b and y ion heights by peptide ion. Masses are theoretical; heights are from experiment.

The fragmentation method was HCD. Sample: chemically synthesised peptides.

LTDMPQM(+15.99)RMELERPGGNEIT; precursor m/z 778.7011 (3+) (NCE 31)
120.066 = 21 <y1>
215.139 = 22 <b2>
233.150 = 11 <y2>
330.166 = 44 <b3>
687.331 = 6 <y7>
824.893 = 5 <y14^2+>
843.432 = 4 <y8>
872.913 = 3 <b14^2+>
929.934 = 3 <b16^2+>
937.448 = 46 <y16^2+>
972.474 = 4 <y9>
986.956 = 14 <b17^2+>
1002.969 = 22 <y17^2+>
1051.477 = 100 <b18^2+>
1060.482 = 37 <y18^2+>
1108.019 = 9 <b19^2+>
1111.006 = 13 <y19^2+>

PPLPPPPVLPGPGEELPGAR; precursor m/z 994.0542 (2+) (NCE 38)
175.119 = 25 <y1>
195.113 = 61 <b2>
308.197 = 49 <b3>
400.230 = 30 <y4>
405.250 = 82 <b4>
502.302 = 6 <b5>
513.314 = 29 <y5>
540.278 = 19 <y11^2+>
596.820 = 9 <y12^2+>
642.357 = 12 <y6>
694.880 = 4 <y14^2+>
743.407 = 70 <y15^2+>
791.933 = 22 <y16^2+>
840.459 = 30 <y17^2+>
925.474 = 10 <y9>
982.495 = 10 <y10>
1079.548 = 100 <y11>
1192.632 = 14 <y12>
1291.700 = 8 <y13>
1388.753 = 35 <y14>
1485.806 = 52 <y15>
1582.859 = 46 <y16>
1679.911 = 17 <y17>
1792.996 = 5 <y18>

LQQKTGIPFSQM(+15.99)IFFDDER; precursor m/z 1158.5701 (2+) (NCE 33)
175.119 = 19 <y1>
242.150 = 57 <b2>
304.162 = 94 <y2>
370.208 = 44 <b3>
419.188 = 39 <y3>
498.303 = 13 <b4>
534.215 = 13 <y4>
599.351 = 31 <b5>
656.373 = 39 <b6>
681.284 = 19 <y5>
769.457 = 79 <b7>
774.345 = 8 <y12^2+>
828.352 = 31 <y6>
941.436 = 12 <y7>
973.969 = 11 <y16^2+>
1013.578 = 5 <b9>
1037.999 = 8 <y17^2+>
1088.472 = 5 <y8>
1216.530 = 3 <y9>
1303.562 = 10 <y10>
1450.631 = 2 <y11>
1547.683 = 100 <y12>
1717.789 = 9 <y14>
1818.837 = 4 <y15>

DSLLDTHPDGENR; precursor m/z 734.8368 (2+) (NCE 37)
175.119 = 9 <y1>
203.066 = 12 <b2>
289.162 = 21 <y2>
316.150 = 16 <b3>
344.156 = 3 <y6^2+>
412.686 = 6 <y7^2+>
418.204 = 1 <y3>
429.234 = 4 <b4>
463.210 = 4 <y8^2+>
475.226 = 57 <y4>
520.723 = 4 <y9^2+>
544.261 = 1 <b5>
577.265 = 4 <y10^2+>
590.253 = 8 <y5>
633.807 = 2 <y11^2+>
645.309 = 2 <b6>
677.323 = 1 <y12^2+>
687.306 = 100 <y6>
782.368 = 2 <b7>
824.365 = 17 <y7>
925.412 = 22 <y8>
1040.439 = 23 <y9>
1153.523 = 13 <y10>
1180.512 = 1 <b11>
1266.607 = 1 <y11>

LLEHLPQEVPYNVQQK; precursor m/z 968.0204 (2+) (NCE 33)
147.113 = 3 <y1>
227.175 = 4 <b2>
275.171 = 8 <y2>
356.218 = 1 <b3>
403.230 = 9 <y3>
480.761 = 1 <b8^2+>
493.277 = 73 <b4>
502.298 = 8 <y4>
530.295 = 2 <b9^2+>
578.822 = 1 <b10^2+>
606.361 = 89 <b5>
616.341 = 10 <y5>
665.344 = 5 <y11^2+>
703.414 = 1 <b6>
717.375 = 1 <b12^2+>
721.886 = 2 <y12^2+>
766.909 = 2 <b13^2+>
779.405 = 3 <y6>
790.415 = 7 <y13^2+>
831.472 = 3 <b7>
854.936 = 2 <y14^2+>
876.457 = 78 <y7>
911.478 = 1 <y15^2+>
960.515 = 11 <b8>
975.526 = 11 <y8>
1059.583 = 30 <b9>
1104.568 = 6 <y9>
1156.636 = 1 <b10>
1232.627 = 3 <y10>
1319.699 = 2 <b11>
1329.680 = 100 <y11>
1433.742 = 4 <b12>
1442.764 = 10 <y12>
1532.811 = 4 <b13>
1579.823 = 1 <y13>
1660.869 = 3 <b14>

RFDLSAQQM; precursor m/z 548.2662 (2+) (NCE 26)
150.058 = 33 <y1>
278.117 = 43 <y2>
304.177 = 1 <b2>
310.164 = 2 <b5^2+>
345.682 = 10 <b6^2+>
406.175 = 6 <y3>
409.711 = 24 <b7^2+>
419.204 = 8 <b3>
473.741 = 20 <b8^2+>
477.213 = 2 <y4>
532.288 = 27 <b4>
564.245 = 2 <y5>
619.320 = 54 <b5>
690.357 = 84 <b6>
818.416 = 100 <b7>
946.474 = 25 <b8>

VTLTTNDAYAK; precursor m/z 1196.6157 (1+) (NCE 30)
147.113 = 12 <y1>
201.123 = 10 <b2>
218.150 = 21 <y2>
381.213 = 50 <y3>
415.255 = 18 <b4>
452.250 = 100 <y4>
567.277 = 43 <y5>
630.346 = 6 <b6>
681.320 = 59 <y6>
745.373 = 32 <b7>
782.368 = 44 <y7>
816.410 = 27 <b8>
883.416 = 42 <y8>
979.473 = 14 <b9>
996.500 = 19 <y9>
1050.510 = 5 <b10>
1097.547 = 9 <y10>